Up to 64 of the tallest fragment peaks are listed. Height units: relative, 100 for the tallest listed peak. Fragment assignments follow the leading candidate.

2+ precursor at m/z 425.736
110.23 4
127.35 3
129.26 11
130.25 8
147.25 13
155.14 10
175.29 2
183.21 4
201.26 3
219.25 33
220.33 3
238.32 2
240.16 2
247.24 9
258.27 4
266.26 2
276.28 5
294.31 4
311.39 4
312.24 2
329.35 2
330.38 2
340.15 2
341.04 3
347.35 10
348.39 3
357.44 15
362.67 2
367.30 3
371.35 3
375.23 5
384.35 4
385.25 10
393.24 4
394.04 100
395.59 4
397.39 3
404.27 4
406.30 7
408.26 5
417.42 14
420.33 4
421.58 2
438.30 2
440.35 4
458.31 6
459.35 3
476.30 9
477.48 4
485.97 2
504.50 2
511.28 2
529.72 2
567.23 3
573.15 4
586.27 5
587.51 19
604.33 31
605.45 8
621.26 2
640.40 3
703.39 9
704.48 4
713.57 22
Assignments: 147.25 -> y1 | 276.28 -> y2 | 476.30 -> y4 | 604.33 -> y5 | 703.39 -> y6 | 247.24 -> b2 | 375.23 -> b3 | 129.26 -> y1-H2O | 258.27 -> y2-H2O | 329.35 -> y3-H2O | 458.31 -> y4-H2O | 587.51 -> y5-NH3 | 357.44 -> b3-H2O | 219.25 -> a2 | 347.35 -> y3 or a3 | 477.48 -> y4 isotope | 605.45 -> y5 isotope
Sequences that fit:
* FVKEAEK (70%)
* FVQDTLK (25%)
Neutral mass: 849.457 Da

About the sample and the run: Species in the dataset: Homo sapiens and Mus musculus. Conditions of this sample: genotype: Abca4-/-Rdh8-/- double knockout; material: retina. Proteins were digested with trypsin. Fragmentation: HCD; instrument: Orbitrap Fusion Lumos. Fragments were measured at unit resolution, so match them within 0.5 m/z.